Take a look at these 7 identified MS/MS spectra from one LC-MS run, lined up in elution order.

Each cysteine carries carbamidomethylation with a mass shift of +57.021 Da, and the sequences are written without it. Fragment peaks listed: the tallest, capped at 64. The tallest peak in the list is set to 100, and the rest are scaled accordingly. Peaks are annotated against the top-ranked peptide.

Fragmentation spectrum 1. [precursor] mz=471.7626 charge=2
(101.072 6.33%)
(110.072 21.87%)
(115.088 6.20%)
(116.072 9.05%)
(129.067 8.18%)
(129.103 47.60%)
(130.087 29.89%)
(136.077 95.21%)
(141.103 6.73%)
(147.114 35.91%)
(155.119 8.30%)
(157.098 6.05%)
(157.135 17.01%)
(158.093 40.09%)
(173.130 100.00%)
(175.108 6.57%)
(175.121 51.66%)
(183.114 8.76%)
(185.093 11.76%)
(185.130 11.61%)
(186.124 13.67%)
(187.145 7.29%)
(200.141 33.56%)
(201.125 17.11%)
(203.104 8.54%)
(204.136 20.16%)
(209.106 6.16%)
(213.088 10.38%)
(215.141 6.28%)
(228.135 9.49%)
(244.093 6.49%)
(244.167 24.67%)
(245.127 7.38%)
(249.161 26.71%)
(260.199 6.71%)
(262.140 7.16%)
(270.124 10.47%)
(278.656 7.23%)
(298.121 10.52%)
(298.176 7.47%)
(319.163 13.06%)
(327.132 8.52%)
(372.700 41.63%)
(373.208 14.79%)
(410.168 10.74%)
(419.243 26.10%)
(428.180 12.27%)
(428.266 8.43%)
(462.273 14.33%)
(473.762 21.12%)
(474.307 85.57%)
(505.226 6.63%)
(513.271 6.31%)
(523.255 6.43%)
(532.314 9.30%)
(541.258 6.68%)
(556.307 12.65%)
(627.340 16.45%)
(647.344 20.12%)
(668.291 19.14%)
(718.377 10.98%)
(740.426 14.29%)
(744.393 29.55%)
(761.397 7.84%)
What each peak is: {"175.12": "y1 +R", "419.24": "y3 +PF", "556.31": "y4 +H", "278.66": "y4++", "627.34": "y5 +A", "740.43": "y6 +L", "203.10": "b2 +TT", "158.09": "y1-NH3", "185.09": "b2-H2O", "298.18": "b3-H2O", "175.11": "a2", "110.07": "H immonium"}
Leading candidate: TTLAHPFR
Conf.: 99%
Also possible: none found
Modified residues: none | Monoisotopic mass: 941.5083 Da | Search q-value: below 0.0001 | Neutral mass: 941.511 Da

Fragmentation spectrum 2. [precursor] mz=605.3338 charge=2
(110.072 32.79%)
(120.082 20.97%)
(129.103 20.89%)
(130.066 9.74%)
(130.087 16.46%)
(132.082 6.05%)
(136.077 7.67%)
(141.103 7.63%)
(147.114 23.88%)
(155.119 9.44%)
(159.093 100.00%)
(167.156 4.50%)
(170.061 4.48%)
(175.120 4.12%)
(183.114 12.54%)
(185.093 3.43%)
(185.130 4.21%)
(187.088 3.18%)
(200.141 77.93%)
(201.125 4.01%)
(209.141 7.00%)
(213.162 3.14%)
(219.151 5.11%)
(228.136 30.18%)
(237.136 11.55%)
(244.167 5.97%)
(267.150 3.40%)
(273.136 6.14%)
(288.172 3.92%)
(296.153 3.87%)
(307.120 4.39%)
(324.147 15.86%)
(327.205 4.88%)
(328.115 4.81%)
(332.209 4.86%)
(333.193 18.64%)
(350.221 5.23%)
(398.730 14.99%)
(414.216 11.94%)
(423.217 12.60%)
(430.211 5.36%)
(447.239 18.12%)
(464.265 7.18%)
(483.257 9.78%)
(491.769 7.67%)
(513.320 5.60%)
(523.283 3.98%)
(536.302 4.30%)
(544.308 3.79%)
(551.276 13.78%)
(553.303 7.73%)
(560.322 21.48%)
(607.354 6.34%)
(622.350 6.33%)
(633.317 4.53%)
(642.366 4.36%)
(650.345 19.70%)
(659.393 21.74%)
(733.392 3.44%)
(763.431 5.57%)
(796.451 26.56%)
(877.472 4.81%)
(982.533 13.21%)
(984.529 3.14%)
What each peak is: {"147.11": "y1 +K", "333.19": "y2 +W", "447.24": "y3 +N", "560.32": "y4 +I", "659.39": "y5 +V", "796.45": "y6 +H", "398.73": "y6++", "982.53": "y7 +W", "491.77": "y7++", "228.14": "b2 +NL", "414.22": "b3 +W", "551.28": "b4 +H", "650.35": "b5 +V", "763.43": "b6 +I", "877.47": "b7 +N", "129.10": "y1-H2O", "130.09": "y1-NH3", "430.21": "y3-NH3", "642.37": "y5-NH3", "483.26": "y7-NH3++", "633.32": "b5-NH3", "200.14": "a2", "523.28": "a4", "622.35": "a5", "209.14": "internal HV-CO", "213.16": "internal VI", "237.14": "internal HV", "296.15": "internal WH-CO", "324.15": "internal WH", "327.21": "internal VIN", "350.22": "internal HVI", "423.22": "internal WHV", "464.27": "internal HVIN", "536.30": "internal LWHV", "110.07": "H immonium", "159.09": "W immonium"}
Leading candidate: NLWHVINWK
Conf.: 99%
Also possible: none found
Modified residues: none | Monoisotopic mass: 1208.6455 Da | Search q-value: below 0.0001 | Neutral mass: 1208.653 Da

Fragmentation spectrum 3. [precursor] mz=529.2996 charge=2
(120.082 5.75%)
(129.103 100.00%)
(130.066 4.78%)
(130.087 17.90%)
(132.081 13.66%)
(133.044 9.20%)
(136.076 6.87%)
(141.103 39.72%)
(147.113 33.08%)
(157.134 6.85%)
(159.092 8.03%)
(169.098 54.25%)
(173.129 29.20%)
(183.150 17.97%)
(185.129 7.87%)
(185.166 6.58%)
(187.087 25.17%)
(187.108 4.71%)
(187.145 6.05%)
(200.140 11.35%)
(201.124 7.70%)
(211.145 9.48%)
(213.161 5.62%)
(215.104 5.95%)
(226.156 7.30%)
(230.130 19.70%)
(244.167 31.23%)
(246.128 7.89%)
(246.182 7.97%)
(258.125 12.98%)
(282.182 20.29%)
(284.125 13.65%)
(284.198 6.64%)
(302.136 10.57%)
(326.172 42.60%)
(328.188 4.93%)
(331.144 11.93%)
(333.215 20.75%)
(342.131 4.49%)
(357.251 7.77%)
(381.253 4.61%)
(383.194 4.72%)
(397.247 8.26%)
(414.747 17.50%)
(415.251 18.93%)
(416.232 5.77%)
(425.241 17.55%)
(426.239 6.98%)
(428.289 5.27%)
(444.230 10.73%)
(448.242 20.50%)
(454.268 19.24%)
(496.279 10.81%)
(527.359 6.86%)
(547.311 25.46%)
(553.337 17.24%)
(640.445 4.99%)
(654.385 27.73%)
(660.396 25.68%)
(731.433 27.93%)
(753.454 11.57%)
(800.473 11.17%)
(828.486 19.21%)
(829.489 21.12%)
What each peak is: {"147.11": "y1 +K", "244.17": "y2 +P", "357.25": "y3 +L", "527.36": "y5 +GI", "640.45": "y6 +I", "800.47": "y7 +C", "258.13": "b2 +AW", "129.10": "y1-H2O", "130.09": "y1-NH3", "226.16": "y2-H2O", "230.13": "a2", "133.04": "C(cam) immonium", "159.09": "W immonium"}
Leading candidate: AWCIGILPK
Conf.: 99%
Also possible: none found
Modified residues: only the fixed ones | Monoisotopic mass: 1056.5790 Da | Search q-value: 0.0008 | Neutral mass: 1056.585 Da

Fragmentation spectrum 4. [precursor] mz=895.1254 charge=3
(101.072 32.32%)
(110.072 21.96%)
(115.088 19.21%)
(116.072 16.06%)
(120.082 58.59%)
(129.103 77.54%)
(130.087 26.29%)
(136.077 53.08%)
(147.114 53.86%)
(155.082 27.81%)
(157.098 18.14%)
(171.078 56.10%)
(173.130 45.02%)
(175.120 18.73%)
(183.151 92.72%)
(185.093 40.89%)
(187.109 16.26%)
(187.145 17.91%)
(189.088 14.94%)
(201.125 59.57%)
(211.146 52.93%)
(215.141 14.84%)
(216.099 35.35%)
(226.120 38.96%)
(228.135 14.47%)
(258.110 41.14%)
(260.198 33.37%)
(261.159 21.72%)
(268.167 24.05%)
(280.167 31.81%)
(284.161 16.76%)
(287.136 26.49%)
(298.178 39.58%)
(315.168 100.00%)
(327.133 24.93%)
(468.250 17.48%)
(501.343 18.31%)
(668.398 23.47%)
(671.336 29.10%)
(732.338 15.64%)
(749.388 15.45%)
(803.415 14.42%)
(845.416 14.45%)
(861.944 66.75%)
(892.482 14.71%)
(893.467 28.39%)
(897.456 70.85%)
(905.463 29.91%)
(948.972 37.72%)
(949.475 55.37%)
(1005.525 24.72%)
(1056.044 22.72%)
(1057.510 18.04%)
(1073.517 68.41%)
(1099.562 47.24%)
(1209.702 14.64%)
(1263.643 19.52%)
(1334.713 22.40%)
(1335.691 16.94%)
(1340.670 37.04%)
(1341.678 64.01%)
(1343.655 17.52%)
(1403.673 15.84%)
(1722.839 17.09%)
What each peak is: {"147.11": "y1 +K", "260.20": "y2 +L", "187.15": "y3++ +L", "501.34": "y5 +AG", "892.48": "y8 +DFE", "1334.71": "y12", "749.39": "y13++ +Y", "861.94": "y15++ +PQ", "905.46": "y16++ +S", "948.97": "y17++ +S", "1005.53": "y18++ +L", "1056.04": "y19++ +T", "1099.56": "y20++ +S", "189.09": "b2 +ST", "129.10": "y1-H2O", "130.09": "y1-NH3", "171.08": "b2-H2O", "258.11": "b3-H2O", "468.25": "b5-H2O", "1403.67": "b14-NH3", "280.17": "internal SPL-H2O", "298.18": "internal SPL", "101.07": "Q immonium", "120.08": "F immonium", "136.08": "Y immonium", "949.48": "y17++ isotope"}
Leading candidate: STSPLSTLSSPQYANEKDFEAGLLK
Conf.: 99%
Also possible: none found
Modified residues: none | Monoisotopic mass: 2682.3388 Da | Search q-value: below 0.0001 | Neutral mass: 2682.354 Da

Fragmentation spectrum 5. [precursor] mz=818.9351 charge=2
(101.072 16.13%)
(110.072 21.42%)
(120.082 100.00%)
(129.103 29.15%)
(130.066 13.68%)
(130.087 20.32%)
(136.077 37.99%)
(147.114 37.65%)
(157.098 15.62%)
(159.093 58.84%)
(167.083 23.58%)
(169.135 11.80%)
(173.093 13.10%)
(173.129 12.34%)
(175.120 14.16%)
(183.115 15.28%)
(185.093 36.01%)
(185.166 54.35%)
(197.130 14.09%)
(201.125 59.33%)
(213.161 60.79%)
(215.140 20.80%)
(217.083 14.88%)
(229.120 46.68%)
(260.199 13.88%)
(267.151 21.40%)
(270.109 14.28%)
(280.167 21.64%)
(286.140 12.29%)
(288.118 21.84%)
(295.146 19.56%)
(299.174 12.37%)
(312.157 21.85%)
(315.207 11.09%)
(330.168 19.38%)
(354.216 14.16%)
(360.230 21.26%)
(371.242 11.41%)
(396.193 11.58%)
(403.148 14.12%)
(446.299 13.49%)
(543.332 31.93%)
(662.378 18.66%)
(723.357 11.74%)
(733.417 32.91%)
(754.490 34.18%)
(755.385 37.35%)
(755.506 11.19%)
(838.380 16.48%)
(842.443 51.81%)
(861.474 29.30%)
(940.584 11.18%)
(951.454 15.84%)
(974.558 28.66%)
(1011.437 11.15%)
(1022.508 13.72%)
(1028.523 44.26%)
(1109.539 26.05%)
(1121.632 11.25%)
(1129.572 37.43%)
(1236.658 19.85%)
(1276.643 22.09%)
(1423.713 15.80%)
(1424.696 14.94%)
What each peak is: {"147.11": "y1 +K", "446.30": "y4 +SLV", "662.38": "y6 +SE", "733.42": "y7 +A", "861.47": "y8 +Q", "974.56": "y9 +L", "1121.63": "y10 +F", "1236.66": "y11 +D", "229.12": "b2 +ID", "330.17": "b3 +T", "129.10": "y1-H2O", "130.09": "y1-NH3", "312.16": "b3-H2O", "201.13": "a2", "403.15": "internal DTAD", "101.07": "Q immonium", "120.08": "F immonium"}
Leading candidate: IDTADFLQASESLVK
Conf.: 90%
Also possible: none found
Modified residues: none | Monoisotopic mass: 1635.8356 Da | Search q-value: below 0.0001 | Neutral mass: 1635.856 Da

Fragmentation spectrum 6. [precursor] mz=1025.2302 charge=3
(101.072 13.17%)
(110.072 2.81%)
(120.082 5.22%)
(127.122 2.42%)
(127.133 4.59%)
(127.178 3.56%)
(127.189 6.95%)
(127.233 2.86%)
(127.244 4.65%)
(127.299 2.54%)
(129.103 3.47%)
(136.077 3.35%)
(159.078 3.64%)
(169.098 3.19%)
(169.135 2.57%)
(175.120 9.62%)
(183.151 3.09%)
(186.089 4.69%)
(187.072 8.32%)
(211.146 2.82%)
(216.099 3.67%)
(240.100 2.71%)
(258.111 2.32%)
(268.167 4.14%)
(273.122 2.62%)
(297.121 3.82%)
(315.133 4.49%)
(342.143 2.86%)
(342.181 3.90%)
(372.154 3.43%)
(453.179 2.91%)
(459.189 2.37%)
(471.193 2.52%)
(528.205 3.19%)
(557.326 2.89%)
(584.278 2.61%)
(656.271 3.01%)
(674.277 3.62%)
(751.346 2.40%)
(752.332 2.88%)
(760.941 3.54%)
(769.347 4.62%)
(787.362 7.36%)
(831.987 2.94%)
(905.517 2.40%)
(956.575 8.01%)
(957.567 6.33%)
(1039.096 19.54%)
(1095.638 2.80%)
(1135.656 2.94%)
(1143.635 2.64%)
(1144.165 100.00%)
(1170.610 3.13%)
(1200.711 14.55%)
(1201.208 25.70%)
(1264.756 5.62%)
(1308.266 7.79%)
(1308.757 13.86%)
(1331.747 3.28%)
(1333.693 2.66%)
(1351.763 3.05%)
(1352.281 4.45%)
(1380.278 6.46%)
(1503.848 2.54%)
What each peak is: {"175.12": "y1 +R", "956.58": "y8", "760.94": "y13++", "831.99": "y15++ +AA", "905.52": "y16++ +F", "1039.10": "y19++ +PAV", "1095.64": "y20++ +L", "1144.17": "y21++ +P", "1200.71": "y22++ +L", "1308.27": "y24++ +SQ", "1351.76": "y25++ +S", "1380.28": "y26++ +G", "187.07": "b2 +GE", "315.13": "b3 +Q", "372.15": "b4 +G", "459.19": "b5 +S", "674.28": "b7 +SQ", "787.36": "b8 +L", "1503.85": "y13-NH3", "1135.66": "y21-NH3++", "297.12": "b3-H2O", "528.21": "b6-H2O", "656.27": "b7-H2O", "769.35": "b8-H2O", "159.08": "a2", "169.10": "internal PA", "183.15": "internal LP-CO", "186.09": "internal QG", "211.15": "internal LP", "216.10": "internal SQ", "240.10": "internal EQ-H2O", "258.11": "internal EQ", "268.17": "internal PAV", "273.12": "internal QGS", "101.07": "Q immonium", "110.07": "H immonium", "120.08": "F immonium", "1201.21": "y22++ isotope", "1308.76": "y24++ isotope"}
Leading candidate: GEQGSSQLPLPAVFAAPVRPDLVHSVFVR
Conf.: 90%
Also possible: none found
Modified residues: none | Monoisotopic mass: 3072.6509 Da | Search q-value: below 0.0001 | Neutral mass: 3072.669 Da

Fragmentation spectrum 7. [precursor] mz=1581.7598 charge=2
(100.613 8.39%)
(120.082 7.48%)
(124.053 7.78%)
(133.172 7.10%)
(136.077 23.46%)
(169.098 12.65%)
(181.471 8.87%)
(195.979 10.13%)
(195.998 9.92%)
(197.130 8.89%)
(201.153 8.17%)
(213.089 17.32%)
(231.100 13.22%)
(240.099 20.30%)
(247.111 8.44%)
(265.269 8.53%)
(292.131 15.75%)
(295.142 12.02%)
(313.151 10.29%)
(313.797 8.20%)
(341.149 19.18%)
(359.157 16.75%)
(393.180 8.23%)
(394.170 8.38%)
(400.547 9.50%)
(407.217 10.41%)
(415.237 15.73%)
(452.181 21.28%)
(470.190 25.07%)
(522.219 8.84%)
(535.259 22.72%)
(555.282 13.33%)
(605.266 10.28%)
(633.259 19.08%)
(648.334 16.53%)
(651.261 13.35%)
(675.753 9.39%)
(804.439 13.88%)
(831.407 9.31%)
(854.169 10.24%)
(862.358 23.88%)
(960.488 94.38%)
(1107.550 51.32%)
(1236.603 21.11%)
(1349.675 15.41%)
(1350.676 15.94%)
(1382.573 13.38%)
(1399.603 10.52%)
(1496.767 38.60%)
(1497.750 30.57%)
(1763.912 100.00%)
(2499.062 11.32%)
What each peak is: {"535.26": "y4", "648.33": "y5 +L", "960.49": "y8 +PSQ", "1107.55": "y9 +F", "1236.60": "y10 +E", "1349.68": "y11 +I", "1496.77": "y12 +F", "1763.91": "y15 +PAV", "359.16": "b3 +EQT", "651.26": "b5 +EY", "1399.60": "b11", "240.10": "b2-H2O", "341.15": "b3-H2O", "470.19": "b4-H2O", "633.26": "b5-H2O", "862.36": "b7-H2O", "1382.57": "b11-NH3", "169.10": "internal PA", "213.09": "internal TE-H2O", "231.10": "internal TE", "292.13": "internal YQ", "295.14": "internal PSQ-H2O", "313.15": "internal PSQ", "393.18": "internal YQT", "415.24": "internal PAVF", "522.22": "internal QTEY", "555.28": "internal PSQLE", "120.08": "F immonium", "136.08": "Y immonium", "1350.68": "y11 isotope"}
Leading candidate: EQTEYQTYDQLPAVFIEFPSQLEMQK
Conf.: 90%
Also possible: none found
Modified residues: none | Monoisotopic mass: 3161.4903 Da | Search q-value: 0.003 | Neutral mass: 3161.505 Da

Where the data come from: The biological material was derived from Candida albicans. Conditions of this sample: material: isolated mitochondria; extract: FASP trypsin digest. Proteins were subjected to digestion with trypsin. Mass spectrometer: LTQ Orbitrap Elite. Fragmentation method: HCD.